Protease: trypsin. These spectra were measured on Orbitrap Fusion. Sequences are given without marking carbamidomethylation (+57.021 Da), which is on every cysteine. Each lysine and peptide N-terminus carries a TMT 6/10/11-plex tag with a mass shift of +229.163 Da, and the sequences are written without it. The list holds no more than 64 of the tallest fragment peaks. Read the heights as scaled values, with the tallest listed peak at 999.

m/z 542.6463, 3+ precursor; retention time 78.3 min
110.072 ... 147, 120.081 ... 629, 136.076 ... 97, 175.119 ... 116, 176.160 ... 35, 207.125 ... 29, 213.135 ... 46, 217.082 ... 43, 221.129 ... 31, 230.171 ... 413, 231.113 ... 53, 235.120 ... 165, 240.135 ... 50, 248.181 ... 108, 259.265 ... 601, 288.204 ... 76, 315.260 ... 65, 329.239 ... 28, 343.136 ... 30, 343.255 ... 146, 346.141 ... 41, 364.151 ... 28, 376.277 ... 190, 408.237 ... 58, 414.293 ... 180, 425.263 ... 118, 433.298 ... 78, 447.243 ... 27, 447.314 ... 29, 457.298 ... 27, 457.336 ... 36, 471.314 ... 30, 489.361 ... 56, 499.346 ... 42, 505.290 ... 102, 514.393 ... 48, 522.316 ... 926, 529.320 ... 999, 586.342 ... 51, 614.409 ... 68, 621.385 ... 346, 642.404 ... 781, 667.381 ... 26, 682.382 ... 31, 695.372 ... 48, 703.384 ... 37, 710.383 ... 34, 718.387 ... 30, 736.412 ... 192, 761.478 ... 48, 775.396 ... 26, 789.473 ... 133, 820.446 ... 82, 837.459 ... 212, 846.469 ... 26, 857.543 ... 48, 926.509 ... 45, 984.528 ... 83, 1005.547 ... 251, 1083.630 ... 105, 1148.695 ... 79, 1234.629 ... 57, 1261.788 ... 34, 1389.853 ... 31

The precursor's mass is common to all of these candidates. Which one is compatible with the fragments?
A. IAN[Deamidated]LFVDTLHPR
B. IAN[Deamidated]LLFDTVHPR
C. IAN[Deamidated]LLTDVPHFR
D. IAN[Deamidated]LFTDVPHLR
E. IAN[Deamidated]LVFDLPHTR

Option D: IAN[Deamidated]LFTDVPHLR. Counting the matched b and y ions gives 9 for A, 6 for B, 6 for C, 15 for D and 6 for E.

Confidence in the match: high
Interpreted peaks:
immonium H	110.072
immonium F	120.081
y1	175.119
PH-CO internal	207.125
y3++	213.135
TD internal	217.082
tag ion	230.171
PH internal	235.120
y2	288.204
a1	315.260
b1	343.255
FTD-H2O internal	346.141
FTD internal	364.151
y3-NH3	408.237
b2	414.293
y3	425.263
y4-NH3	505.290
y4	522.316
b3	529.320
a4	614.409
y5	621.385
b4	642.404
y6	736.412
a5	761.478
b5	789.473
y7	837.459
y8	984.528
b7	1005.547